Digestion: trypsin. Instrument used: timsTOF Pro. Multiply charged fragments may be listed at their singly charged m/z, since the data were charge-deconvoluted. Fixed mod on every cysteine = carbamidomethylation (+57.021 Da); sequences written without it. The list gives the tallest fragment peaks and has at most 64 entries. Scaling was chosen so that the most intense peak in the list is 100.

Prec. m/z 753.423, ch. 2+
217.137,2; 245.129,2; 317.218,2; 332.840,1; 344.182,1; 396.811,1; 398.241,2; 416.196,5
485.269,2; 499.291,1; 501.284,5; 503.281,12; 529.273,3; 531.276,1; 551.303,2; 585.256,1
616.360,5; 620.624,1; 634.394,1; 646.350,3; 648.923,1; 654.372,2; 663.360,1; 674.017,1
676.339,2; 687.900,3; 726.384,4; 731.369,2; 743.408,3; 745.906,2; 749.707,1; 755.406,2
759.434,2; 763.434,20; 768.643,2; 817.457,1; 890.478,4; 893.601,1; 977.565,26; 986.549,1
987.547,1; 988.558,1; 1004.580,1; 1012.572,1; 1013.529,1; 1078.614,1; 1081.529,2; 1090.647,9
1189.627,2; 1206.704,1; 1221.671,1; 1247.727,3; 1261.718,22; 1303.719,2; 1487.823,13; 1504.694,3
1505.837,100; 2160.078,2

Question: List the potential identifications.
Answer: MLGNIK(+86.04)FIGELGK
Conf.: 0.90

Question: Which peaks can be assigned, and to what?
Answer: 1505.837 precursor; 977.565 y8; 1261.718 y11; 763.434 y7; 503.281 y5; 1090.647 y9; 416.196 b4; 616.360 y6; 501.284 a5; 726.384 b6-NH3; 890.478 b7; 529.273 b5; 743.408 b6; 687.900 y12^2; 317.218 y3; 398.241 int(LGNI); 485.269 y5-H2O; 217.137 a2; 1189.627 b10; 245.129 b2

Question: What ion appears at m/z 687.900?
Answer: m/z 687.900 = y12^2; the last 12 residues (LGNIKFIGELGK), charge 2+.

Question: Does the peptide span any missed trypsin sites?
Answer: Count: 0.

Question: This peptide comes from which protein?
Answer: Eukaryotic translation initiation factor 4 gamma 2 (Eif4g2, Q62448), residues 207 to 219.